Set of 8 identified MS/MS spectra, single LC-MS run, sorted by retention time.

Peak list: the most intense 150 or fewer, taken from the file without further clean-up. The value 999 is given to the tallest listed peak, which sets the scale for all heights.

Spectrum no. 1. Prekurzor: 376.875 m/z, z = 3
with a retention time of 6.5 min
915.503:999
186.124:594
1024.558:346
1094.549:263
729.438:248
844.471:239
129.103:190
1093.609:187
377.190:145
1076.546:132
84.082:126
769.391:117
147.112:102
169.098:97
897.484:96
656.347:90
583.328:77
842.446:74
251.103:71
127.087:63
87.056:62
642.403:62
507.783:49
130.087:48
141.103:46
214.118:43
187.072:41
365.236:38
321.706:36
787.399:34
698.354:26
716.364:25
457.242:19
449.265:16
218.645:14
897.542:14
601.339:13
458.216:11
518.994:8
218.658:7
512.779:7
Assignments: 84.08 [K-NH3 immonium], 87.06 [a1], 129.10 [y1-H2O], 130.09 [y1-NH3], 147.11 [y1], 186.12 [a2], 187.07 [internal AD], 214.12 [b2], 321.71 [y5++], 507.78 [y9++], 642.40 [y5], 729.44 [y6], 844.47 [y7], 897.48 [y8-H2O], 915.50 [y8]
Assignment: NVADSPRNKK, 0.99

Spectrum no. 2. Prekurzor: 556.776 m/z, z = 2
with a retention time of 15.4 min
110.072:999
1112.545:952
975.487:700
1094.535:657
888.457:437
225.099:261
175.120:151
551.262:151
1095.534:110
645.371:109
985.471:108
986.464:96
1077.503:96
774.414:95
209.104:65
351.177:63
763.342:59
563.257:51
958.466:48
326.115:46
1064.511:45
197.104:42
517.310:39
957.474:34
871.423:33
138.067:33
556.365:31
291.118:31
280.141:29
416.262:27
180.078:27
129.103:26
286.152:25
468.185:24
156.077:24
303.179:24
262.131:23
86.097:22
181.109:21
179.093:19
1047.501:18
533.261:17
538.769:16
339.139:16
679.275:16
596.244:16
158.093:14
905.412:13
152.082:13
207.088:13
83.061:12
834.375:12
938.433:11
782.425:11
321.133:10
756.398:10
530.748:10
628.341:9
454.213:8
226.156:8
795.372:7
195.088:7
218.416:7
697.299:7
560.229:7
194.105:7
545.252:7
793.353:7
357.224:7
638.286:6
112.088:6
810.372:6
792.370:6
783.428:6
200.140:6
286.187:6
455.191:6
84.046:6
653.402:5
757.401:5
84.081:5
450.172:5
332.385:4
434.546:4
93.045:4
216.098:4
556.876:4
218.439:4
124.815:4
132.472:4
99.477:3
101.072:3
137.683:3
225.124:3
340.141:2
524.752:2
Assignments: 84.05 [E-H2O immonium], 86.10 [L/I immonium], 101.07 [Q immonium], 110.07 [H immonium], 112.09 [R-NH3 immonium], 158.09 [y1-NH3], 175.12 [y1], 197.10 [a2], 207.09 [b2-H2O], 225.10 [b2], 286.15 [y2-NH3], 303.18 [y2], 321.13 [b3-H2O], 339.14 [b3], 340.14 [b3 M+1], 416.26 [y3], 450.17 [b4-H2O], 468.19 [b4], 517.31 [y4], 596.24 [b5], 628.34 [y5-NH3], 645.37 [y5], 679.28 [b6-H2O], 697.30 [b6], 756.40 [y6-H2O], 757.40 [y6-H2O M+1], 774.41 [y6], 792.37 [b7-H2O], 793.35 [b7-NH3], 810.37 [b7], 871.42 [y7-NH3], 888.46 [y7], 938.43 [b8], 957.47 [y8-H2O], 958.47 [y8-NH3], 975.49 [y8], 1112.55 [precursor]
Assignment: HSNEQTLQR, 0.99

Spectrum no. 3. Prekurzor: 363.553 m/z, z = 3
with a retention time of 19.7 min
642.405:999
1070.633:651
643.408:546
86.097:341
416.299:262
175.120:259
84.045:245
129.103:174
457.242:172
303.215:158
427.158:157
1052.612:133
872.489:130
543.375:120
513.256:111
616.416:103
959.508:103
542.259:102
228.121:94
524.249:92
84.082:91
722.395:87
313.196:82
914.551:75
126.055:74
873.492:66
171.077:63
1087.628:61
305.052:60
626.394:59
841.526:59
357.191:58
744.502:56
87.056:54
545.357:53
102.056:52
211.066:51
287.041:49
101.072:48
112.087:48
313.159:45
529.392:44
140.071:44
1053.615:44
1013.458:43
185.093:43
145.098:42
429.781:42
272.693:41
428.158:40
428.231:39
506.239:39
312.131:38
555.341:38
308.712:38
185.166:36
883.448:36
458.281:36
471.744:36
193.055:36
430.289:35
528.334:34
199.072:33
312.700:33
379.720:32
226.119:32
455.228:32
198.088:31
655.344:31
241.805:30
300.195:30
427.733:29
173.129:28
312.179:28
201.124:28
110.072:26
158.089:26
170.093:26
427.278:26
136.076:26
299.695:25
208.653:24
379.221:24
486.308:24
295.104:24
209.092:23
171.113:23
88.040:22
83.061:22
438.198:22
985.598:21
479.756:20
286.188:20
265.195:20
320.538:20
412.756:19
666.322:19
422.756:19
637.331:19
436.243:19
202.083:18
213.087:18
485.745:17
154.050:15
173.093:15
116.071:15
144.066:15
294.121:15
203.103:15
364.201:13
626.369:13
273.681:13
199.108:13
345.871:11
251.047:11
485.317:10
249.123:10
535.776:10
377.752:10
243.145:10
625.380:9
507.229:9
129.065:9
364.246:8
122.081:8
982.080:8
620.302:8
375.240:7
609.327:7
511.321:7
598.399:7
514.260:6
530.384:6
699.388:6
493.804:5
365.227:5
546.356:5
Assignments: 84.05 [E-H2O immonium], 84.08 [K-NH3 immonium], 86.10 [L/I immonium], 87.06 [N immonium], 102.06 [E immonium], 112.09 [R-NH3 immonium], 129.10 [y1-H2O], 208.65 [y3++], 265.20 [y4++], 286.19 [y2-NH3], 300.20 [y5-NH3++], 303.22 [y2], 308.71 [y5++], 416.30 [y3], 455.23 [b4-H2O], 542.26 [b5-H2O], 598.40 [y5-H2O], 616.42 [y5], 655.34 [b6-H2O]
Assignment: KTENSILRK, 0.90

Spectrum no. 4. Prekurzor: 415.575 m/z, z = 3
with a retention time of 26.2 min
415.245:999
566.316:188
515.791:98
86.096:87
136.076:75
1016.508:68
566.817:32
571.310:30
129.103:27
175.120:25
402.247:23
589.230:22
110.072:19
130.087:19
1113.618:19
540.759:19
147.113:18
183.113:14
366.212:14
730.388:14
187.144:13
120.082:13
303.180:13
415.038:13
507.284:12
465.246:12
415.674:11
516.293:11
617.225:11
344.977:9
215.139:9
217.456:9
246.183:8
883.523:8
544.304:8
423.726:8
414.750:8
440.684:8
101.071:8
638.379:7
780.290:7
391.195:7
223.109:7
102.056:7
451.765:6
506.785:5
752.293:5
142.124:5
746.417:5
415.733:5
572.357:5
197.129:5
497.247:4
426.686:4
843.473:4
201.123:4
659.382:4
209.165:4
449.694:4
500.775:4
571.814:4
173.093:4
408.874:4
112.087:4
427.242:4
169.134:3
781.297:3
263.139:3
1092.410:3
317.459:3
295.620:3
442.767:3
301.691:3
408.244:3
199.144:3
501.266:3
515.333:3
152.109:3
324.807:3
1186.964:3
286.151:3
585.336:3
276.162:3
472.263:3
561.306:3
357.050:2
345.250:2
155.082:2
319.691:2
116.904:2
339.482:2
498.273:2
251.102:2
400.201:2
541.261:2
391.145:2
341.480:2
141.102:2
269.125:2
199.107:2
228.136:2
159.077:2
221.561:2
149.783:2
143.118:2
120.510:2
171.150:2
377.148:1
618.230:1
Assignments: 86.10 [L/I immonium], 101.07 [Q immonium], 112.09 [R-NH3 immonium], 175.12 [y1], 187.14 [a2], 197.13 [b2-H2O], 215.14 [b2], 228.14 [internal VQ], 286.15 [y2-NH3], 303.18 [y2], 402.25 [y3], 442.77 [y8-H2O++], 451.77 [y8++], 506.79 [y9-H2O++], 507.28 [y9-NH3++], 515.33 [y4], 515.79 [y9++], 516.29 [y9++ M+1], 566.32 [y10++], 566.82 [y10++ M+1], 572.36 [y5], 659.38 [y6], 730.39 [b7], 746.42 [y7], 843.47 [b8], 1113.62 [y10-H2O]
Assignment: LTQRSSGLVQR, 0.99

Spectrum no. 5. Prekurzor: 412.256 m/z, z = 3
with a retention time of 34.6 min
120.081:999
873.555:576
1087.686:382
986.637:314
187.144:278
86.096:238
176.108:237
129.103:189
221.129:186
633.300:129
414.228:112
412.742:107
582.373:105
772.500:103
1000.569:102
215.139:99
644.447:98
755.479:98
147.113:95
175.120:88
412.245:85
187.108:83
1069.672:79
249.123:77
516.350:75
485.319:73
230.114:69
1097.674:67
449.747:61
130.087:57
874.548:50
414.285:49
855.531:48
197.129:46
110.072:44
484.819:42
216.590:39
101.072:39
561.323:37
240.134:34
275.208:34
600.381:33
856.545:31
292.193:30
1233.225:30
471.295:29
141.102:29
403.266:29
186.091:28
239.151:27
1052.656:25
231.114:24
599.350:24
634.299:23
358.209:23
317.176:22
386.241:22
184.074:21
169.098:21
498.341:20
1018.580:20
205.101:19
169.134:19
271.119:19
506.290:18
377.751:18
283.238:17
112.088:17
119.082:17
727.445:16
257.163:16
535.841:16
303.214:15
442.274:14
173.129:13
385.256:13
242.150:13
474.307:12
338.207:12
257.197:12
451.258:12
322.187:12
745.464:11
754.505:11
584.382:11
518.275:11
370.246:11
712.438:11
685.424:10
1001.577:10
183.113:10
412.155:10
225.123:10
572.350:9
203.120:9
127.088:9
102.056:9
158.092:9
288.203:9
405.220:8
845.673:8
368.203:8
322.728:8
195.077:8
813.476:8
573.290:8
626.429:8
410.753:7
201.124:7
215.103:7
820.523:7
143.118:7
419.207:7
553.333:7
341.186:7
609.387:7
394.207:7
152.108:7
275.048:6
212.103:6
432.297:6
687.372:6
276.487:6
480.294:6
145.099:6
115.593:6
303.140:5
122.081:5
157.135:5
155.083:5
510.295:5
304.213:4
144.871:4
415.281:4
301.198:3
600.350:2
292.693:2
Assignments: 86.10 [L/I immonium], 101.07 [Q immonium], 120.08 [F immonium], 129.10 [y1-H2O], 130.09 [y1-NH3], 147.11 [y1], 187.14 [internal TI-CO], 197.13 [internal TI-H2O], 212.10 [internal TQ-H2O], 215.14 [internal TI], 221.13 [a2], 230.11 [internal TQ], 231.11 [b2-H2O], 242.15 [internal IQ], 249.12 [b2], 257.16 [internal QK], 257.20 [y2-H2O], 275.21 [y2], 322.73 [y5++], 358.21 [internal TQK], 370.25 [internal QKI], 385.26 [y3-H2O], 386.24 [y3-NH3], 403.27 [y3], 471.30 [internal ITQK], 484.82 [y8-H2O++], 498.34 [y4-H2O], 516.35 [y4], 644.45 [y5], 755.48 [y6-NH3], 772.50 [y6], 873.56 [y7], 986.64 [y8], 1069.67 [y9-H2O], 1087.69 [y9]
Assignment: FTITQKIQKK, 0.99

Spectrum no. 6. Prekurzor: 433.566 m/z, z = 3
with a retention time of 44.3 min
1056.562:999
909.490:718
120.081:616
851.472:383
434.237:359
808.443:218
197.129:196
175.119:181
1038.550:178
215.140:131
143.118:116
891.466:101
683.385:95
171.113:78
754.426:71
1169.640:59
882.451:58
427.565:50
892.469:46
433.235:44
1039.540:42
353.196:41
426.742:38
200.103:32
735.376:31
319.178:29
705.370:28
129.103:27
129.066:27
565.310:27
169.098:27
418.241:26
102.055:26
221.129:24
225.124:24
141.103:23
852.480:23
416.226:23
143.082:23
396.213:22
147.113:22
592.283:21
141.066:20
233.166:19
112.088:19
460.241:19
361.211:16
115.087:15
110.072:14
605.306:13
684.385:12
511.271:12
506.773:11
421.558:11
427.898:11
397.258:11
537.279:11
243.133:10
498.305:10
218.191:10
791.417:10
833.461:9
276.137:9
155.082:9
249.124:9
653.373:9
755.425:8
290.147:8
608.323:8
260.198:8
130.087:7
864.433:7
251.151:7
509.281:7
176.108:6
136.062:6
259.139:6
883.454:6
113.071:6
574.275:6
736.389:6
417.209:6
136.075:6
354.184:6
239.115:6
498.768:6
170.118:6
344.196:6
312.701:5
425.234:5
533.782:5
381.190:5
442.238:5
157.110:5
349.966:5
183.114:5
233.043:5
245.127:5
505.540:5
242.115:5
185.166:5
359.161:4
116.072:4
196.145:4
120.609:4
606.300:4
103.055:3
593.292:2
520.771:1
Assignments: 102.06 [a1], 112.09 [R-NH3 immonium], 120.08 [F immonium], 157.11 [y1-H2O], 175.12 [y1], 215.14 [a2], 221.13 [internal FT-CO], 225.12 [b2-H2O], 243.13 [b2], 249.12 [internal FT], 290.15 [y2], 361.21 [y5++], 396.21 [y6-NH3++], 418.24 [y3], 427.57 [precursor-H2O+++], 427.90 [precursor-H2O+++ M+1], 565.31 [y4], 791.42 [y6-NH3], 808.44 [y6], 864.43 [b7-NH3], 909.49 [y7], 1038.55 [y8-H2O], 1039.54 [y8-NH3], 1056.56 [y8], 1169.64 [y9]
Assignment: ELFTSRFKDR, 0.99

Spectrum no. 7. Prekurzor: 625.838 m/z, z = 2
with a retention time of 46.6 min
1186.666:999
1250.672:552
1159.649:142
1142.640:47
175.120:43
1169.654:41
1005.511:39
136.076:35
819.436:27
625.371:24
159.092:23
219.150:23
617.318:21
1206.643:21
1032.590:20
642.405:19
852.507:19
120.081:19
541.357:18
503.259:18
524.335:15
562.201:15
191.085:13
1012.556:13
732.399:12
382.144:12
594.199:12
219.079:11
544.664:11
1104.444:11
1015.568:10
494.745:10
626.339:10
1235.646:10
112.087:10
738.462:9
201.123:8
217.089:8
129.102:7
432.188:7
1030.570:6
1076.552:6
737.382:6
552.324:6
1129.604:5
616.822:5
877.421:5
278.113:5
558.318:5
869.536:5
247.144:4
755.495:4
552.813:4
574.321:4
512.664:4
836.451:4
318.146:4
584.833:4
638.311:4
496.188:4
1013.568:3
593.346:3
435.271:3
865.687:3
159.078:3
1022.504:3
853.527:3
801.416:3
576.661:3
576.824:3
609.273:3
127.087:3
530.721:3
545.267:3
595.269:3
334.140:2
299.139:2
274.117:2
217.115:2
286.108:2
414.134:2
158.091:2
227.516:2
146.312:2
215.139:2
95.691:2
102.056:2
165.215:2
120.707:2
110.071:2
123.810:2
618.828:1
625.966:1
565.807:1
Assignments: 112.09 [R-NH3 immonium], 136.08 [Y immonium], 158.09 [y1-NH3], 175.12 [y1], 191.09 [a2], 219.08 [b2], 318.15 [b3-CH4SO], 382.14 [b3], 432.19 [b4-CH4SO], 435.27 [y7++], 496.19 [b4], 524.34 [y4-NH3], 541.36 [y4], 552.32 [y9++], 609.27 [b5], 617.32 [precursor-NH3++], 642.41 [y5], 738.46 [y6-NH3], 755.50 [y6], 852.51 [y7-NH3], 869.54 [y7], 1012.56 [b9-CH4SO], 1013.57 [b9-CH4SO M+1], 1015.57 [y8-NH3], 1032.59 [y8], 1076.55 [b9], 1250.67 [precursor]
Assignment: M(+15.99)AYNITPLRR, 0.90

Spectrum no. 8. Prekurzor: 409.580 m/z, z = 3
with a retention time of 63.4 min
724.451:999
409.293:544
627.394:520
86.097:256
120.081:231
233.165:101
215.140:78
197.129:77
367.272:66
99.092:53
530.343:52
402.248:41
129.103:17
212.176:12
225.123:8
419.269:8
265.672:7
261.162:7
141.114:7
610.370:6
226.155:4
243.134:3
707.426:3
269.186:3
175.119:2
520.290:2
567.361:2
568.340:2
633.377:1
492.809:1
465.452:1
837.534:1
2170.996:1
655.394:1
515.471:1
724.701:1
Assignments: 86.10 [L/I immonium], 120.08 [F immonium], 175.12 [y1], 215.14 [a2], 225.12 [b2-H2O], 226.16 [internal PK], 233.17 [internal LF-CO], 243.13 [b2], 261.16 [internal LF], 265.67 [y4++], 402.25 [y3], 419.27 [y7++], 492.81 [y8++], 530.34 [y4], 610.37 [y5-NH3], 627.39 [y5], 707.43 [y6-NH3], 724.45 [y6], 837.53 [y7]
Assignment: ELFIPPKINR, 0.90

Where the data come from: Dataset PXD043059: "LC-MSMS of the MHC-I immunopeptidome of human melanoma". Sample source (organism): Homo sapiens. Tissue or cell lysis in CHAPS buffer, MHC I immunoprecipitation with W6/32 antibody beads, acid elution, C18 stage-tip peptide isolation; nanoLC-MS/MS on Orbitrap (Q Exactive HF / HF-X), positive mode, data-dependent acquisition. Protease digestion: not performed.